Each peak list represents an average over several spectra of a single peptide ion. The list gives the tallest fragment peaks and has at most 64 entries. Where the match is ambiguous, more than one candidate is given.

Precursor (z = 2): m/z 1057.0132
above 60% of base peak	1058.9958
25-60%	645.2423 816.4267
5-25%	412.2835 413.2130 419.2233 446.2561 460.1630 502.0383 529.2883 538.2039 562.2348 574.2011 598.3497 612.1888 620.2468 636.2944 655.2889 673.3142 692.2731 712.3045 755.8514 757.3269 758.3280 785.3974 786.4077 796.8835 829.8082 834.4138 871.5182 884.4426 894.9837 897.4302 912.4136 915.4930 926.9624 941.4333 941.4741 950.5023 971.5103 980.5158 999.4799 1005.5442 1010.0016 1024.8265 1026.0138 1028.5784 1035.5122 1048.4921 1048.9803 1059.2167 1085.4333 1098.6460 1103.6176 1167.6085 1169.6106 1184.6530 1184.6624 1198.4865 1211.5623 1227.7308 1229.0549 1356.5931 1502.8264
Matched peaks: 446.2561 (y4) | 816.4267 (y7 +EQL) | 915.4930 (y8 +V) | 1028.5784 (y9 +L) | 1184.6624 (y11 +GV) | 999.4799 (y18²⁺) | 612.1888 (b5) | 1198.4865 (b11) | 786.4077 (y15-NH3²⁺) | 1048.4921 (precursor-NH3²⁺) | 1048.9803 (precursor-NH3²⁺+i)
ID: DFM(ox)DSM(ox)GLGVLVEQLGELK
Match confidence: fairly high, 90%
Elemental formula: C91H149N21O32S2 | Calculated monoisotopic mass: 2112.0119 Da | Share of listed intensity explained: 19% | Bond coverage: 7 of 18 | Order taken from the database: F2-S5, M6-L8, G9-V10, E13-L15, G16-K19

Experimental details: The sample is from Zea mays. The spectra were recorded with CID fragmentation.